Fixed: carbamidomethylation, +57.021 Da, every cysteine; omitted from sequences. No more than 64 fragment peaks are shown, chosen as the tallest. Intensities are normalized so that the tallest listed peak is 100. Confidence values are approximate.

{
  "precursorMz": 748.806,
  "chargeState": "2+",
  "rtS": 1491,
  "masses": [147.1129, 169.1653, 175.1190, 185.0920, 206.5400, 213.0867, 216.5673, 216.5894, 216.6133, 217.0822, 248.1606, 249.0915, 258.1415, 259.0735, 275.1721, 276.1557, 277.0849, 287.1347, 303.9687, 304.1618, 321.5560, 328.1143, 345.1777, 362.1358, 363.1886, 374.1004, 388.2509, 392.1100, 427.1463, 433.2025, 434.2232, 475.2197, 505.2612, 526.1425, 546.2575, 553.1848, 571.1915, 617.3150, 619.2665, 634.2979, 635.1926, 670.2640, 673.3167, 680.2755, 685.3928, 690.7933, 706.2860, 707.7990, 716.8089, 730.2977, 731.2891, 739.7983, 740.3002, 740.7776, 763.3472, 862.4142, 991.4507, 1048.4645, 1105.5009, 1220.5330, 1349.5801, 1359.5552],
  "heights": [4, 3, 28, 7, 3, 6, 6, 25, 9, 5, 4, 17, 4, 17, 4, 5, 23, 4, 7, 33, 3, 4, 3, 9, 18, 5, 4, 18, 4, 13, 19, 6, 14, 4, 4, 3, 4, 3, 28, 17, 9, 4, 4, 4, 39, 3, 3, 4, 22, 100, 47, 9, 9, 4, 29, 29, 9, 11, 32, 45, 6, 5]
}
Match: M[Oxidation]EDGGEVEEAASEK (99%)
Elemental formula: C58H93N15O29S; Protein: 17S U2 SnRNP complex component HTATSF1 (HTATSF1, A0A3Q1ML81); Protein's organism: Bos taurus; Precursor neutral mass: 1495.597 Da
Assigned peaks: 1220.5330 y12, 1105.5009 y11, 862.4142 y8, 763.3472 y7, 277.0849 b2, 716.8089 parent-CH4SO^2+, 434.2232 y4, 363.1886 y3, 392.1100 b3, 259.0735 b2-H2O, 634.2979 y6, 249.0915 a2, 505.2612 y5, 1048.4645 y10, 991.4507 y9, 635.1926 b6, 740.3002 parent-NH3^2+, 739.7983 parent-H2O^2+, 213.0867 b2-CH4SO, 1349.5801 y13, 374.1004 b3-H2O, 217.0822 internal SE, 276.1557 y2, 670.2640 b7-CH4SO, 258.1415 y2-H2O, 328.1143 b3-CH4SO, 147.1129 y1, 345.1777 y3-H2O

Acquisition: The sample originates from Bos taurus. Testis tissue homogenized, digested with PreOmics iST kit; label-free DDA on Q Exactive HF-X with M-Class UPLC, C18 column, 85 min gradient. Recorded for this sample: material: testes parenchyma. Peptides were generated by digestion with trypsin. Precursor fragmentation: HCD.